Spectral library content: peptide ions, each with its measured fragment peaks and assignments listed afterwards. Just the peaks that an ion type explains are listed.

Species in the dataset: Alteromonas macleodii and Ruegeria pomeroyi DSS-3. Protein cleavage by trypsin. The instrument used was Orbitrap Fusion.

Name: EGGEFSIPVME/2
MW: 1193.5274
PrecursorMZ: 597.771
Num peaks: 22
169.060 6 b2-H2O+
169.133 47 int PV-CO
187.071 31 b2+
197.128 57 int PV
203.121 5 int VM-CO
231.116 7 int VM
244.092 22 b3+
261.090 5 y2-H2O+
277.118 8 int EF
279.101 100 y2+
328.168 16 int PVM
334.139 9 int GEF
355.124 24 b4-H2O+
373.135 12 b4+
391.161 7 int GGEF
475.223 46 y4+
502.193 9 b5-H2O+
520.205 6 b5+
589.222 11 b6-H2O+
607.232 7 b6+
702.308 11 b7-H2O+
720.319 7 b7+
Chance of being right: 0.99

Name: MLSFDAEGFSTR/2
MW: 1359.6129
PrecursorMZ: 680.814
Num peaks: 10
175.119 28 y1+
217.137 100 a2+
245.131 26 b2+
258.107 16 int AEG
567.288 33 y5+
696.335 24 y6+
767.371 52 y7+
882.393 40 y8+
1029.464 24 y9+
1116.493 80 y10+
Chance of being right: 0.99

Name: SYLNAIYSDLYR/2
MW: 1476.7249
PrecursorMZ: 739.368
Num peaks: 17
175.119 31 y1+
186.087 12 int NA
223.107 100 a2+
228.134 27 int LN
251.102 59 b2+
299.172 23 int LNA
321.158 7 y2-NH3+
364.190 9 b3+
451.267 26 y3+
549.265 16 b5+
653.324 22 y5+
816.388 88 y6+
929.470 53 y7+
1000.510 39 y8+
1097.522 10 y9-NH3+
1114.551 48 y9+
1227.638 21 y10+
Chance of being right: 0.99

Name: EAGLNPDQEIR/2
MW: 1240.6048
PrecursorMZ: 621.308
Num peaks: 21
171.112 9 int GL
173.092 20 a2+
175.119 20 y1+
183.076 17 b2-H2O+
201.087 17 b2+
212.103 15 int NP
213.086 5 int PD
228.133 5 int LN
258.108 21 b3+
285.156 6 int GLN
288.202 14 y2+
325.187 14 int LNP
353.182 6 b4-H2O+
379.194 12 y6++
417.245 5 y3+
545.304 31 y4+
660.329 8 y5+
757.381 100 y6+
854.402 5 y7-NH3+
871.426 43 y7+
1041.532 12 y9+
Chance of being right: 0.99

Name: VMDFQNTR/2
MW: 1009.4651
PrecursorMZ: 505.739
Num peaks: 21
158.092 2 y1-NH3+
175.119 16 y1+
203.121 60 a2+
231.116 10 b2+
235.107 7 int DF-CO
247.074 8 int MD
263.102 3 int DF
276.134 3 int FQ
276.166 4 y2+
346.143 6 b3+
373.182 6 y3-NH3+
390.209 9 y3+
501.241 5 y4-NH3+
518.268 16 y4+
648.310 3 y5-NH3+
665.335 50 y5+
762.348 3 y6-H2O+
763.337 6 y6-NH3+
780.362 100 y6+
894.384 3 y7-NH3+
911.402 30 y7+
Chance of being right: 0.99